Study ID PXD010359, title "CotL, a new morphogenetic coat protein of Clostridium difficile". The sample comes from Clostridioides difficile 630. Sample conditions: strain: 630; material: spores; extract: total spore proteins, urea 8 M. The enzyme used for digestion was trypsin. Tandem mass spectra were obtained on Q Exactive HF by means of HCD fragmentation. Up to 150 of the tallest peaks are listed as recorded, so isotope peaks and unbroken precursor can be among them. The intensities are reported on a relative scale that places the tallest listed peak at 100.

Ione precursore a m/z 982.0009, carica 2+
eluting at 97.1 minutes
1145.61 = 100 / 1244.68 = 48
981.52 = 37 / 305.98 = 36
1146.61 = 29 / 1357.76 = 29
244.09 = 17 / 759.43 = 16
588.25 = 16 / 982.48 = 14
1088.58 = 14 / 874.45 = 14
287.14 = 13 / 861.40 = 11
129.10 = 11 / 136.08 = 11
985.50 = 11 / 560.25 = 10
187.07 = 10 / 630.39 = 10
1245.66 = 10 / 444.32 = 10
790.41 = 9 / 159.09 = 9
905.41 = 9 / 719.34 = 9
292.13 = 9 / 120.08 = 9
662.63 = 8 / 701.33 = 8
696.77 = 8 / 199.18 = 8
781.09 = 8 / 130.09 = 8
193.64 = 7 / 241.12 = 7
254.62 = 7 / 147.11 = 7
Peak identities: immonium F = 120.08 | y1-H2O = 129.10 | y1-NH3 = 130.09 | y1 = 147.11 | b2 = 187.07 | b3 = 244.09 | internal AGAS = 287.14 | y4 = 444.32 | b7-H2O = 588.25 | y6 = 630.39 | b8-H2O = 701.33 | b8 = 719.34 | y7 = 759.43 | y8 = 874.45 | y10 = 1088.58 | y11 = 1145.61 | y11 iso1 = 1146.61 | y12 = 1244.68 | y13 = 1357.76
What it could be: {"N[Deamidated]AGASGFLVGTLDEGEALIK": 0.98}
Modified residues: deamidation on N1; Formula: C86H139N21O31; Precursor mass error: -3.7 ppm; Bonds covered: 11 of 19; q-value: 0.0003; Source protein: Amino acid racemase (CD630_28190, Q183Q8); Taxon: Clostridioides difficile